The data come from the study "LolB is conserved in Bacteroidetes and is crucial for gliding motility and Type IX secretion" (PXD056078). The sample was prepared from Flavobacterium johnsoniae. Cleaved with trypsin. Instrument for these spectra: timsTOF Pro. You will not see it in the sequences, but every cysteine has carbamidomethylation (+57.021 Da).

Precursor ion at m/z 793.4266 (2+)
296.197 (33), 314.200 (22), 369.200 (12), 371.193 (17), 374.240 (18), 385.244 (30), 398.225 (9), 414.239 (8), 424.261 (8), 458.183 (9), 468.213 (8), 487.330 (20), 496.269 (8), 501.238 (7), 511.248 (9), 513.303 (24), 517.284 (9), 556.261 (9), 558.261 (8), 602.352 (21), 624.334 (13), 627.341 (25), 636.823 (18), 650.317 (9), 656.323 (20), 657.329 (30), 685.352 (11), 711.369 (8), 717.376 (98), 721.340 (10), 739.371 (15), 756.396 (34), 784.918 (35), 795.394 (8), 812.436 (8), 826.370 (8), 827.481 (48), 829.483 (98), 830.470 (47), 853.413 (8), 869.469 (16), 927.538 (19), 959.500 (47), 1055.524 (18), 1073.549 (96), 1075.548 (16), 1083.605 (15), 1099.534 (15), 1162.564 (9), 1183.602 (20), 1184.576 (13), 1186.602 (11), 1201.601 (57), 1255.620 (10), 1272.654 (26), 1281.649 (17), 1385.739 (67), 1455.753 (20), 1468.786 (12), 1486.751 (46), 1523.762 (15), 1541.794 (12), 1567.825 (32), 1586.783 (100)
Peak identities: 374.24 y3, 487.33 y4, 602.35 y5, 717.38 y6, 830.47 y7, 959.50 y8, 1073.55 y9, 1201.60 y10, 1272.65 y11, 636.82 y11++, 1385.74 y12, 1486.75 y13, 385.24 b4, 513.30 b5, 627.34 b6, 756.40 b7, 869.47 b8, 1099.53 b10, 812.44 y7-H2O, 1055.52 y9-H2O, 1183.60 y10-H2O, 1184.58 y10-NH3, 1255.62 y11-NH3, 1468.79 y13-H2O, 296.20 b3-H2O, 496.27 b5-NH3, 739.37 b7-NH3, 784.92 parent-NH3++
Top hit: VTLAQNELN(+0.98)DLVQK
Estimated confidence: 99%
Chemical formula: C68H116N18O25
Monoisotopic mass: 1584.8359 Da
Precursor error: +1.7 ppm
Intensity explained: 57%
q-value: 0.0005
Precursor neutral mass: 1584.839 Da